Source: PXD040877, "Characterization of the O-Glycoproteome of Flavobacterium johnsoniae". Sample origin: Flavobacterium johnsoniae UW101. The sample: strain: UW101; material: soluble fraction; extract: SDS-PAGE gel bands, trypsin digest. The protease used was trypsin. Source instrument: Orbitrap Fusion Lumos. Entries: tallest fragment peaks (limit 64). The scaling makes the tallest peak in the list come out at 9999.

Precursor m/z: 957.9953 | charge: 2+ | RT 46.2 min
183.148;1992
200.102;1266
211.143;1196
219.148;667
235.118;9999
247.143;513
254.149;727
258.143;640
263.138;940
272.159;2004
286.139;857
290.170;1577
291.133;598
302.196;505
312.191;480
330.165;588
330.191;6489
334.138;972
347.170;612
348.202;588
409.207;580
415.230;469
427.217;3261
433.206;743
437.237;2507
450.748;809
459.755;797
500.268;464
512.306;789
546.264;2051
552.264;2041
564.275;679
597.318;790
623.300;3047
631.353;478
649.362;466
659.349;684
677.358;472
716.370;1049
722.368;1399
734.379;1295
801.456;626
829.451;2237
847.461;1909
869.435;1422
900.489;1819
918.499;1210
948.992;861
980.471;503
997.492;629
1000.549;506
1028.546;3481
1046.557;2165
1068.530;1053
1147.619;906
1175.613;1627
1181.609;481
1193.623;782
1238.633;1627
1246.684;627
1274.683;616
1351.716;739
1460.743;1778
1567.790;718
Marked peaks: 290.170: y2; 437.237: y3; 552.264: y4; 623.300: y5; 722.368: y6; 869.435: y7; 997.492: y8; 1068.530: y9; 1181.609: y10; 1238.633: y11; 1351.716: y12; 1567.790: y14; 235.118: b2; 348.202: b3; 564.275: b5; 677.358: b6; 734.379: b7; 847.461: b8; 918.499: b9; 459.755: b9^2+; 1046.557: b10; 1193.623: b11; 597.318: b11^2+; 272.159: y2-H2O; 980.471: y8-NH3; 330.191: b3-H2O; 546.264: b5-H2O; 659.349: b6-H2O; 716.370: b7-H2O; 829.451: b8-H2O; 415.230: b8-H2O^2+; 900.489: b9-H2O; 450.748: b9-H2O^2+; 1028.546: b10-H2O; 1175.613: b11-H2O; 1274.683: b12-H2O; 1460.743: b14-H2O; 649.362: a6; 948.992: precursor-H2O^2+; 183.148: internal PL-CO; 200.102: internal AQ; 211.143: internal PL; 219.148: internal FV-CO; 247.143: internal FV; 263.138: internal FE(+14.02)-CO; 286.139: internal DIG; 291.133: internal FE(+14.02); 312.191: internal PLT; 330.165: internal LTD; 334.138: internal ADF; 347.170: internal AQF; 427.217: internal PLTD; 433.206: internal FVAD
Interpretation: HPLTDIGLAQFVADFE(+14.02)K (prob. 0.90)
Mods: methylation on E16
Formula: C89H135N21O26
Monoisotopic mass: 1913.9887 Da
Explained intensity: 92%
Bonds covered: 13 of 16
Source protein: Probable transaldolase (tal, A5FB46)
Location: 199-215
Taxon: Flavobacterium johnsoniae
Residues the ladder does not order: H1-P2, T4-D5, E16-K17